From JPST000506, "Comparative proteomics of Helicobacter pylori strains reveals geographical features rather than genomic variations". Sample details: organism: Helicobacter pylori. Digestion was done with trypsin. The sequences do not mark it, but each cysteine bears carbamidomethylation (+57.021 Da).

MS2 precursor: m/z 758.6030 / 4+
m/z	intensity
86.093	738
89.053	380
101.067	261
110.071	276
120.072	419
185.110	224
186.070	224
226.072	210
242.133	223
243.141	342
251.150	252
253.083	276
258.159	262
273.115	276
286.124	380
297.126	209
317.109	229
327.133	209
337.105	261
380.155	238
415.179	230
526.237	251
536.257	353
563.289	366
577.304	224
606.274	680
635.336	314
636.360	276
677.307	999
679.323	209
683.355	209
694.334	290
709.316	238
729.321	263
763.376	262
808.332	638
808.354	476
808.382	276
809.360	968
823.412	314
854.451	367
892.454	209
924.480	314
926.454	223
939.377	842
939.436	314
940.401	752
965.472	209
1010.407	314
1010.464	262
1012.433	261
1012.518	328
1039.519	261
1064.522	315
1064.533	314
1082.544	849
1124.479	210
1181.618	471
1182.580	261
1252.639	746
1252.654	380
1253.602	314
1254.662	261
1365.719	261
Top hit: GVELSSHLTSAVALIGDEQNAMMANWMR (confidence 90%)
PTMs: none | Precursor mass error: -17.5 ppm | Share of listed intensity explained: 24% | Source protein: Chaperone protein HtpG (htpG, P56116) | Residues the ladder does not order: G1-T9, S10-A11, I15-Q19, N20-M22, N25-R28
Fragment assignments:
  110.071 Imm-H
  415.179 internal IGDE
  606.274 y_4
  677.307 y_5
  808.354 y_6
  924.480 b_9
  1064.533 b_11-H2O
  1082.544 b_11
  1124.479 y_9
  1181.618 b_12
  1252.654 b_13
  1365.719 b_14